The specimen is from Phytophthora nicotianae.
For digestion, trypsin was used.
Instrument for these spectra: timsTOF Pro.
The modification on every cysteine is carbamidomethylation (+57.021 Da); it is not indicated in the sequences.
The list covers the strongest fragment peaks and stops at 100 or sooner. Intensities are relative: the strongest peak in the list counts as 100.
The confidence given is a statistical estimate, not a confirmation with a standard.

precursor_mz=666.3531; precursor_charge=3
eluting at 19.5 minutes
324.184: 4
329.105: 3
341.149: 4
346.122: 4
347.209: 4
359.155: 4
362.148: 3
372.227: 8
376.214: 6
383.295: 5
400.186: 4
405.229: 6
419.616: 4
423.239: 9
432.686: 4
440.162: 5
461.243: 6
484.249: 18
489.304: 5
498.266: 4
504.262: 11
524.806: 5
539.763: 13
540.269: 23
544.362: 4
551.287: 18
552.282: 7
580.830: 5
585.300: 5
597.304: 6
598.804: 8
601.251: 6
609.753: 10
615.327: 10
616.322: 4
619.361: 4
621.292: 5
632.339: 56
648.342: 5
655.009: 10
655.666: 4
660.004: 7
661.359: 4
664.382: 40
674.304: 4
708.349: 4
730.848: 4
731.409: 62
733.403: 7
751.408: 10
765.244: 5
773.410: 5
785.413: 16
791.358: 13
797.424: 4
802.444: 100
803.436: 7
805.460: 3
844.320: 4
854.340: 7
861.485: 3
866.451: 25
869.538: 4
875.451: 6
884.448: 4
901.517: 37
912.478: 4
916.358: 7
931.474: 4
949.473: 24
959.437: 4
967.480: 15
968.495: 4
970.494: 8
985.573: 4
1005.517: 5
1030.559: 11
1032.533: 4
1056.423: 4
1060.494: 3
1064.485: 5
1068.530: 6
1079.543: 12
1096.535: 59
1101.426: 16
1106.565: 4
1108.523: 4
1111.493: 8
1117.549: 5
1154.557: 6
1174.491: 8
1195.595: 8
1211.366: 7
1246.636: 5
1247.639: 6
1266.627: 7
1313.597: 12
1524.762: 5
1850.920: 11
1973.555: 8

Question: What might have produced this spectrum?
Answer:
1) HVSVQISDTEVAVQQQTK: 99%

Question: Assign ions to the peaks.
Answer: y7 = 802.444 | y6 = 731.409 | b10 = 1096.535 | y5 = 632.339 | b6 = 664.382 | y8 = 901.517 | b8 = 866.451 | b9-H2O = 949.473 | b9^2 = 484.249 | b5 = 551.287 | y7-NH3 = 785.413 | b9 = 967.480 | b10-H2O^2 = 539.763 | b17 = 1850.920 | y9 = 1030.559 | b7 = 751.408 | b4 = 423.239 | b11 = 1195.595 | b7-H2O = 733.403 | b12 = 1266.627 | y3 = 376.214 | y11 isotope = 1247.639 | b16^2 = 875.451 | b4-H2O = 405.229 | y11 = 1246.636 | b6-NH3^2 = 324.184

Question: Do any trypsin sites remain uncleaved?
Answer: It has none.